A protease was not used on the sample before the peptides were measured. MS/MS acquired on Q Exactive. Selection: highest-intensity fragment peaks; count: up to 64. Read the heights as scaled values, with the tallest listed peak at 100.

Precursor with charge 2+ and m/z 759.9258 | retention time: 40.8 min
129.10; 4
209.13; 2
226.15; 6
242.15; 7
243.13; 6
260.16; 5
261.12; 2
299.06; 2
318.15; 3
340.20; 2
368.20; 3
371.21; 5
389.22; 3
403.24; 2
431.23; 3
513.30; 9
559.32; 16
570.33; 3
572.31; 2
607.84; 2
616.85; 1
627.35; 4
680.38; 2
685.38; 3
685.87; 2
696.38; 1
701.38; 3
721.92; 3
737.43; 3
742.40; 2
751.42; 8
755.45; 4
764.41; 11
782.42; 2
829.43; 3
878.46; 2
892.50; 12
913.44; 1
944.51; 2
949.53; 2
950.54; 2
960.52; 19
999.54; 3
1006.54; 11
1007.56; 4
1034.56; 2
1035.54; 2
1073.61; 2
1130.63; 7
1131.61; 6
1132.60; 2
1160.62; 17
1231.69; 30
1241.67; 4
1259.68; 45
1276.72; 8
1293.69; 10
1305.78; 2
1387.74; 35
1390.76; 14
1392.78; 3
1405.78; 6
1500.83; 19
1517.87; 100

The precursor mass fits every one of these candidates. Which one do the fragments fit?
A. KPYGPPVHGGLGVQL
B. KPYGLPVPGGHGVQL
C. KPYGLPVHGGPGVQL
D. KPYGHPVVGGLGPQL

C, peptide KPYGLPVHGGPGVQL. The counts of b and y ions that match are 10 for A, 14 for B, 20 for C and 9 for D.

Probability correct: 99%
Assigned peaks:
209.13,b2-NH3
226.15,b2
242.15,y2-H2O
243.13,y2-NH3
260.16,y2
261.12,PY internal
318.15,PYG internal
371.21,b3-H2O
389.22,b3
431.23,PYGL internal
513.30,y5
559.32,b5
570.33,y6
627.35,y7
685.38,b14-H2O^2
685.87,b14-NH3^2
737.43,b7-H2O
751.42,precursor-NH3^2
755.45,b7
764.41,y8
892.50,b8
949.53,b9
960.52,y10
1006.54,b10
1073.61,y11
1130.63,y12
1160.62,b12
1231.69,a13
1241.67,b13-H2O
1259.68,b13
1293.69,y13
1387.74,b14
1390.76,y14